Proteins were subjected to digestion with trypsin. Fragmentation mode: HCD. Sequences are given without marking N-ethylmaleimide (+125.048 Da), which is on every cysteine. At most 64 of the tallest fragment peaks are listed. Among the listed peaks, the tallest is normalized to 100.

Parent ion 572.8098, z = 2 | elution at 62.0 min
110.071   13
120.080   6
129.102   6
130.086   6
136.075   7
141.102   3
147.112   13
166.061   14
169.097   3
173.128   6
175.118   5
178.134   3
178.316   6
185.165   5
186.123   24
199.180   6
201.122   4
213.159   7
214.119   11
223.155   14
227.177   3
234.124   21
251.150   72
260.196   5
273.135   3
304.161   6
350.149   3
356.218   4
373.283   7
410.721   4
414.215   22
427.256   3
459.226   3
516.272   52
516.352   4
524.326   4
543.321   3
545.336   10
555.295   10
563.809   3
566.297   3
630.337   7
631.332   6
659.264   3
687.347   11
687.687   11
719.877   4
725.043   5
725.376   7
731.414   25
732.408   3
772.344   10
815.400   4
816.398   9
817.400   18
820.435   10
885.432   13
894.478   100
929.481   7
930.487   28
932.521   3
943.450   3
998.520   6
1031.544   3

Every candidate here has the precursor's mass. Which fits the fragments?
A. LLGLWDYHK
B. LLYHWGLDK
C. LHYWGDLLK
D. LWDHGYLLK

Option C, LHYWGDLLK. Matched b and y ions by option: 5 for A, 5 for B, 13 for C and 8 for D.

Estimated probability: 99%
Fragment matches:
m/z 110.071: immonium H
m/z 129.102: y1-H2O
m/z 130.086: y1-NH3
m/z 136.075: immonium Y
m/z 147.112: y1
m/z 199.180: internal LL-CO
m/z 223.155: a2
m/z 227.177: internal LL
m/z 251.150: b2
m/z 260.196: y2
m/z 350.149: internal YW
m/z 373.283: y3
m/z 414.215: b3
m/z 516.272: y8++
m/z 545.336: y5
m/z 563.809: precursor-H2O++
m/z 731.414: y6
m/z 772.344: b6
m/z 885.432: b7
m/z 894.478: y7
m/z 998.520: b8
m/z 1031.544: y8